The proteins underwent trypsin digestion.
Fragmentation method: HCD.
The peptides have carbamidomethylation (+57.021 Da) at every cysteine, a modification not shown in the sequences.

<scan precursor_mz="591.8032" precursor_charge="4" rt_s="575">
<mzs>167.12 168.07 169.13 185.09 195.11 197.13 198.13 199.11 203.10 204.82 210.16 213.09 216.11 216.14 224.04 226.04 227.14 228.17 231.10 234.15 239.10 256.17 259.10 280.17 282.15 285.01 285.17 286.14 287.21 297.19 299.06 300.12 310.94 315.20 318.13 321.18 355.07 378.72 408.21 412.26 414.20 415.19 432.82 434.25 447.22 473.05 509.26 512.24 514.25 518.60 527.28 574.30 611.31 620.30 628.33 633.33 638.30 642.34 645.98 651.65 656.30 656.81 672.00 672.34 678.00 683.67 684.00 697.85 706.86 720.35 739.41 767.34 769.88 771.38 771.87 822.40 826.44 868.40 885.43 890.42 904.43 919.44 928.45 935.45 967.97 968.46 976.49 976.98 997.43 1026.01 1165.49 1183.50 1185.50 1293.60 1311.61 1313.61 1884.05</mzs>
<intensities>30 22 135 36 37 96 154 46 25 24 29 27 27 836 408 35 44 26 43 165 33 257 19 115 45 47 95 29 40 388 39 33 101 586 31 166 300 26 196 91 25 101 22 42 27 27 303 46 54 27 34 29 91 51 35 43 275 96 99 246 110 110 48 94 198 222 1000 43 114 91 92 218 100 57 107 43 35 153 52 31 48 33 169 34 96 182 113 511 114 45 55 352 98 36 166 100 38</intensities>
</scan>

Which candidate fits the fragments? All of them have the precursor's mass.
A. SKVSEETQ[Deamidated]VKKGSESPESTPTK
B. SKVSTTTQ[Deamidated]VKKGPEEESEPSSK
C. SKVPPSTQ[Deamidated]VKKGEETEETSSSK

C = SKVPPSTQ[Deamidated]VKKGEETEETSSSK.

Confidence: firm, 99%
Assigned peaks: 167.12 [internal PP-CO], 169.13 [internal VP-CO], 185.09 [internal PS], 195.11 [internal PP], 197.13 [internal VP], 198.13 [b2-H2O], 199.11 [b2-NH3], 203.10 [internal TQ[Deamidated]-CO], 213.09 [internal TQ[Deamidated]-H2O], 216.14 [b2], 228.17 [internal KV], 231.10 [internal TQ[Deamidated]], 234.15 [y2], 259.10 [internal EE], 282.15 [internal PPS], 286.14 [internal PST], 287.21 [a3], 297.19 [b3-H2O], 300.12 [internal STQ[Deamidated]-H2O], 315.20 [b3], 318.13 [internal STQ[Deamidated]], 321.18 [y3], 408.21 [y4], 412.26 [b4], 415.19 [internal PSTQ[Deamidated]], 509.26 [y5], 512.24 [internal PPSTQ[Deamidated]], 514.25 [internal PSTQ[Deamidated]V], 611.31 [internal PPSTQ[Deamidated]V], 638.30 [y6], 651.65 [y18^3], 656.30 [y12^2], 656.81 [y12^2+i], 684.00 [y19^3], 720.35 [y13^2], 767.34 [y7], 769.88 [y14^2], 826.44 [b8], 868.40 [y8], 919.44 [y17-H2O^2], 928.45 [y17^2], 967.97 [y18-H2O^2], 968.46 [y18-NH3^2], 976.98 [y18^2], 997.43 [y9], 1165.49 [y11-H2O], 1183.50 [y11], 1311.61 [y12]